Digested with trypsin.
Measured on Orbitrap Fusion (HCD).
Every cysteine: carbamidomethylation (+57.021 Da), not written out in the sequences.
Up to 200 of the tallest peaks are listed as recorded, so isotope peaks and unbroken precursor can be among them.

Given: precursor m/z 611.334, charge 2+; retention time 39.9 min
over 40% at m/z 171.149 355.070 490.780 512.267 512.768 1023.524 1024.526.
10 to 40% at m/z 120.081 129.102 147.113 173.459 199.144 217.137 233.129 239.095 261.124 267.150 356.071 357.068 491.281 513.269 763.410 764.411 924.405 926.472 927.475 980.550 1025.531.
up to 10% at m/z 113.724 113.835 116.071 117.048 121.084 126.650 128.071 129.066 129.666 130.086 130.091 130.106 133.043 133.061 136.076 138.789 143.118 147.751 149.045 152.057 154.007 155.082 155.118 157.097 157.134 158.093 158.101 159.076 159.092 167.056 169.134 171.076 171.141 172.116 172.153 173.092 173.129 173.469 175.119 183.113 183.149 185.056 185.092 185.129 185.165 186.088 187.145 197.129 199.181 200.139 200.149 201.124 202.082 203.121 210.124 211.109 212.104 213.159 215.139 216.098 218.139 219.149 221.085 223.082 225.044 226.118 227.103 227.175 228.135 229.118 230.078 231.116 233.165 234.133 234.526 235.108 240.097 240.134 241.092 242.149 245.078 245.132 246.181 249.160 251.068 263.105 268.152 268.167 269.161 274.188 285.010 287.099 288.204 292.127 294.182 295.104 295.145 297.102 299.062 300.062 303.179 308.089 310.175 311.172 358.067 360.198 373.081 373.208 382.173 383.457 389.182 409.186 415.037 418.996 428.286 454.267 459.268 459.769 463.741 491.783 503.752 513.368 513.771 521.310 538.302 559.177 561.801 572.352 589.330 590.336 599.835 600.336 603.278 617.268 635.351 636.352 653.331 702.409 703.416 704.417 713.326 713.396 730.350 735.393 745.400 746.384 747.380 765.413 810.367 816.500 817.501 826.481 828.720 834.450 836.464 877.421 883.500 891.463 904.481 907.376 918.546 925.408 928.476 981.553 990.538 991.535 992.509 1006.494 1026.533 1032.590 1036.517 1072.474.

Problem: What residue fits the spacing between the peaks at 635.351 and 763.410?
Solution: The gap equals 128.059 and corresponds to glutamine (Q), which has a residue mass of 128.059.

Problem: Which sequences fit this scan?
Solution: VVPYQNNLFK (confident, 99%)

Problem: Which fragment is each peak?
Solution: 147.113 is y1+ +K; 294.182 is y2+ +F; 521.310 is y4+ +NL; 635.351 is y5+ +N; 763.410 is y6+ +Q; 926.472 is y7+ +Y; 463.741 is y7++; 1023.524 is y8+ +P; 512.267 is y8++; 561.801 is y9++ +V; 199.144 is b2+ +VV; 129.102 is y1-H2O+; 130.086 is y1-NH3+; 746.384 is y6-NH3+; 1006.494 is y8-NH3+; 503.752 is y8-NH3++; 171.149 is a2+; 169.134 is int VP-CO; 197.129 is int VP; 200.139 is int NL-CO; 228.135 is int NL; 233.129 is int PY-CO; 261.124 is int PY; 292.127 is int YQ; 389.182 is int PYQ; 617.268 is int PYQNN; 730.350 is int PYQNNL; 120.081 is imm F; 136.076 is imm Y; 121.084 is imm F 13C; 172.153 is a2+ 13C; 200.149 is b2+ 13C; 234.133 is int PY-CO 13C; 512.768 is y8++ 13C; 513.269 is y8++ 13C2; 513.771 is y8++ 13C3; 636.352 is y5+ 13C; 764.411 is y6+ 13C; 765.413 is y6+ 13C2; 927.475 is y7+ 13C; 928.476 is y7+ 13C2; 1024.526 is y8+ 13C; 1025.531 is y8+ 13C2; 1026.533 is y8+ 13C3

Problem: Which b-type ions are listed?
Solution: b2.